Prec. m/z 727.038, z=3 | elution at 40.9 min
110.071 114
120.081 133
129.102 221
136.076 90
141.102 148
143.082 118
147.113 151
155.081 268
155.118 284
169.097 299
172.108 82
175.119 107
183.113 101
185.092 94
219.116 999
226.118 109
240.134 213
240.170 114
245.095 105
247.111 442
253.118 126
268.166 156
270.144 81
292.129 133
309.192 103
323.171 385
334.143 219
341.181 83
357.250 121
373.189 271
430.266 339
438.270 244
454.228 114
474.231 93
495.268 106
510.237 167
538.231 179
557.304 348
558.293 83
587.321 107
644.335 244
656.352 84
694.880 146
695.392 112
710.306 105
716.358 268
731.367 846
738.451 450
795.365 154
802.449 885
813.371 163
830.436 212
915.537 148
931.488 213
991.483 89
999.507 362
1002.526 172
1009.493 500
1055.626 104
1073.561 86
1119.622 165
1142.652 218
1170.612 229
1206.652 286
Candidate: LTN[+0.9840]GHSTTPVPAATVSSPSPTR (fair, 80%) or something else (speculative, 20%)
Marked peaks: immonium H = 110.071 | y1 = 175.119 | internal PAA = 240.134 | internal VPA = 268.166 | internal PAAT = 341.181 | y5 = 557.304 | y6 = 644.335 | b15-NH3^2 = 716.358 | y7 = 731.367 | b8-H2O = 795.365 | b8 = 813.371 | y8 = 830.436 | y9 = 931.488 | b10-H2O = 991.483 | y10 = 1002.526 | b10 = 1009.493 | y11 = 1073.561 | y12 = 1170.612

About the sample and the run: The sample comes from Drosophila melanogaster. Proteolysis was carried out with trypsin. Instrument: Q Exactive (fragmentation by HCD).